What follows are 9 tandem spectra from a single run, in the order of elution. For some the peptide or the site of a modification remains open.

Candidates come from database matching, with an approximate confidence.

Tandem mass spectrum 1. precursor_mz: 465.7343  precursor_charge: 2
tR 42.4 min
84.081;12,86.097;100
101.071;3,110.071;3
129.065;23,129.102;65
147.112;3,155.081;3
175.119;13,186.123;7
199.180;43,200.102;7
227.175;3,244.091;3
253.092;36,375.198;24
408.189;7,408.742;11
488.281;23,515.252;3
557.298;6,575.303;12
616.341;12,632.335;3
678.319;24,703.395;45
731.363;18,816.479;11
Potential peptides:
#1 AGADQLAER	0.99
Formula: C37H63N13O15 | Monoisotopic mass: 929.4567 Da | Measured neutral mass: 929.454 Da | Residues whose order the peaks leave open: A1-G2, A7-E8
Ions assigned: {"imm. L/I": 86.097, "y3": 375.198, "b2": 129.065, "y4": 488.281, "y6": 731.363, "y1": 175.119, "y5": 616.341, "b3": 200.102, "a2": 101.071, "internal DQ": 244.091}

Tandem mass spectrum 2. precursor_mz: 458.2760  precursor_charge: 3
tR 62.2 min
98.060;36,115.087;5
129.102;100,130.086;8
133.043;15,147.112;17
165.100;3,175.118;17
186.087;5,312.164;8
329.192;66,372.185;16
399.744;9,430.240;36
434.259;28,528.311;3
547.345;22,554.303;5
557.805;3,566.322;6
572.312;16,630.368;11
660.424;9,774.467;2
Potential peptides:
#1 LKDNKNILSTVK	0.99
Formula: C60H109N17O19 | Monoisotopic mass: 1371.8086 Da | Measured neutral mass: 1371.806 Da | Residues whose order the peaks leave open: D3-K5, S9-V11
Ions assigned: {"y1-H2O": 129.102, "y4": 434.259, "y5": 547.345, "y1": 147.112, "y11++": 630.368, "y6": 660.424, "y1-NH3": 130.086, "y10++": 566.322, "y10-NH3++": 557.805, "y7": 774.467}

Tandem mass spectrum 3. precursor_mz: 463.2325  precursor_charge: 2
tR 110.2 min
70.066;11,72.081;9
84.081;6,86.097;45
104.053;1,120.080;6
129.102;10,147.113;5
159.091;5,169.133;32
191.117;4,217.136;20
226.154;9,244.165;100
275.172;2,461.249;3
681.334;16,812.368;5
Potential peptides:
#1 LMGYWQK	0.99
Formula: C44H64N10O10S | Monoisotopic mass: 924.4528 Da | Measured neutral mass: 924.450 Da | Residues whose order the peaks leave open: G3-Y4
Ions assigned: {"imm. L/I": 86.097, "a2": 217.136, "y5": 681.334, "y1-H2O": 129.102, "imm. K-NH3": 84.081, "y6": 812.368, "imm. W": 159.091, "y1": 147.113, "y3": 461.249, "y2": 275.172, "imm. M": 104.053}

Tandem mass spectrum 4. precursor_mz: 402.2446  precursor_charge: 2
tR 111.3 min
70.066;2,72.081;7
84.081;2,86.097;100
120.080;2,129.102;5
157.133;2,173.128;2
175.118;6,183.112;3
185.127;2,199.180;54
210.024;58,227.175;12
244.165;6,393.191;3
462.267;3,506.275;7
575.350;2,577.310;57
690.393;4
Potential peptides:
#1 LIALMSR	0.99
Formula: C35H66N10O9S | Monoisotopic mass: 802.4735 Da | Measured neutral mass: 802.475 Da | Residues whose order the peaks leave open: M5-S6
Ions assigned: {"imm. L/I": 86.097, "y5": 577.310, "a2": 199.180, "b2": 227.175, "y4": 506.275, "y1": 175.118, "y6": 690.393, "y3": 393.191, "internal IA": 185.127, "internal IA-CO": 157.133}

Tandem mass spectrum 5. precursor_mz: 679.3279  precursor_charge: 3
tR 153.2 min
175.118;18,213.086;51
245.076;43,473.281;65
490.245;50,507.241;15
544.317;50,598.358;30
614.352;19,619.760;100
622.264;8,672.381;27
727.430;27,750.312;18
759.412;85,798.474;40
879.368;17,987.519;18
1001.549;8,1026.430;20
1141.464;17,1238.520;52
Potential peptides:
#1 SLKLGDIAPDFEQDSSEGK	0.99
Formula: C87H138N22O34 | Monoisotopic mass: 2034.9746 Da | Measured neutral mass: 2034.962 Da | Residues whose order the peaks leave open: S1-D6, S15-K19
Ions assigned: {"y11++": 619.760, "y11": 1238.520, "internal PD": 213.086, "b8": 798.474, "b7": 727.430, "y9": 1026.430, "b6": 614.352, "y7": 750.312, "y10": 1141.464, "y8": 879.368, "y5": 507.241, "y6": 622.264}

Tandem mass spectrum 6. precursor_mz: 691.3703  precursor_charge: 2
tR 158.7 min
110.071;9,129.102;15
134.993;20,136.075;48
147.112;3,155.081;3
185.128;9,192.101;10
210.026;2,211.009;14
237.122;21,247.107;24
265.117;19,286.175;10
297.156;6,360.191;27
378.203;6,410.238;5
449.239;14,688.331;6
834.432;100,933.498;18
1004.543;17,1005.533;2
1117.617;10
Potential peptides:
#1 YTLAVPQALYDK	0.90
Formula: C65H100N14O19 | Monoisotopic mass: 1380.7289 Da | Measured neutral mass: 1380.726 Da | Residues whose order the peaks leave open: Y1-T2, P6-D11
Ions assigned: {"y7": 834.432, "imm. Y": 136.075, "b3-H2O": 360.191, "b2-H2O": 247.107, "a2": 237.122, "b2": 265.117, "y8": 933.498, "y9": 1004.543, "y1-H2O": 129.102, "b4": 449.239, "internal TLA": 286.175, "y10": 1117.617, "internal LA": 185.128, "internal PQA": 297.156, "b3": 378.203, "internal PQALYD": 688.331, "internal PQAL": 410.238, "y1": 147.112}

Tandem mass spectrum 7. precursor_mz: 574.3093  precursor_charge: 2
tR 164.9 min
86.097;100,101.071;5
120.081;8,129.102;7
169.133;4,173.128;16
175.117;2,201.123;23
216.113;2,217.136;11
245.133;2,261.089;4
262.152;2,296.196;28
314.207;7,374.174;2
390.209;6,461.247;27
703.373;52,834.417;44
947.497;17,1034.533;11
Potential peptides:
#1 LSLMELAQSR	0.99
Formula: C48H86N14O16S | Monoisotopic mass: 1146.6067 Da | Measured neutral mass: 1146.604 Da | Residues whose order the peaks leave open: E5-L6
Ions assigned: {"imm. L/I": 86.097, "y6": 703.373, "y7": 834.417, "b3-H2O": 296.196, "y4": 461.247, "b2": 201.123, "y8": 947.497, "a2": 173.128, "y9": 1034.533, "internal LM-CO": 217.136, "b3": 314.207, "y3": 390.209, "imm. Q": 101.071, "internal ME": 261.089, "internal LM": 245.133, "y1": 175.117, "y2": 262.152, "internal LME": 374.174}

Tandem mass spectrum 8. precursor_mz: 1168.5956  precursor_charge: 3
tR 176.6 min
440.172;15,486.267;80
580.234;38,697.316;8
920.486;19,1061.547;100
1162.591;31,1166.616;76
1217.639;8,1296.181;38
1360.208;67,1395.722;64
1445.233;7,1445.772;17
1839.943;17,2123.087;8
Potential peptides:
#1 QQEASAVAGAGTTPLPNAPTQVAWSDDKLLPVDR	0.60
#2 another sequence or form	0.40
Measured neutral mass: 3502.765 Da
Ions assigned: {"y19++": 1061.547, "y4": 486.267, "y21++": 1166.616, "y26++": 1360.208, "y27++": 1395.722, "y24++": 1296.181, "precursor-H2O+++": 1162.591, "y16++": 920.486, "y16": 1839.943, "b4-NH3": 440.172, "b7-NH3": 697.316, "y28++": 1445.233}

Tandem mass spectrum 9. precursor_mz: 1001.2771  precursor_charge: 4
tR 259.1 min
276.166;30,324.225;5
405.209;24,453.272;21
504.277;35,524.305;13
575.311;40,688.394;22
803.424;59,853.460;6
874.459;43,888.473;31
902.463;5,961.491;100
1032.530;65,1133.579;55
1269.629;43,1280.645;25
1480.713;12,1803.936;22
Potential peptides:
#1 SKIIYTFTDEAPALATYSLLPIIEAFTASADIAVETR	0.90
Formula: C184H289N41O58 | Monoisotopic mass: 4001.0925 Da | Measured neutral mass: 4001.079 Da | Residues whose order the peaks leave open: S1-A11, P12-L20, P21-I23, E24-A25, T36-R37
Ions assigned: {"y9": 961.491, "y10": 1032.530, "y7": 803.424, "y11": 1133.579, "b11": 1269.629, "y8": 874.459, "y5": 575.311, "y4": 504.277, "y2": 276.166, "y12": 1280.645, "y3": 405.209, "y6": 688.394, "y17": 1803.936, "internal PIIE": 453.272, "internal PIIEA": 524.305, "y14": 1480.713, "y17++": 902.463, "internal LLP": 324.225}

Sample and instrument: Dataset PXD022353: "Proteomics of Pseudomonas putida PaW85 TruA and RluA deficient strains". Sample from Pseudomonas putida KT2440. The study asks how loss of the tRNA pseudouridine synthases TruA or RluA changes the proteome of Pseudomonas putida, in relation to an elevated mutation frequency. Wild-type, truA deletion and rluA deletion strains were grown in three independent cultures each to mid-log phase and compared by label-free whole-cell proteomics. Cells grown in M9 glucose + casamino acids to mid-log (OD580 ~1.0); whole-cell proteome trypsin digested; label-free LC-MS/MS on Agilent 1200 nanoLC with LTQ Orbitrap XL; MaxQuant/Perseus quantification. Recorded for this sample: strain: PaW85 (KT2440 isogenic); material: whole cells; genotype: rluA deletion; medium: M9 glucose + casamino acids; time: mid-log phase. Proteolysis: trypsin. For these measurements the instrument was LTQ Orbitrap XL.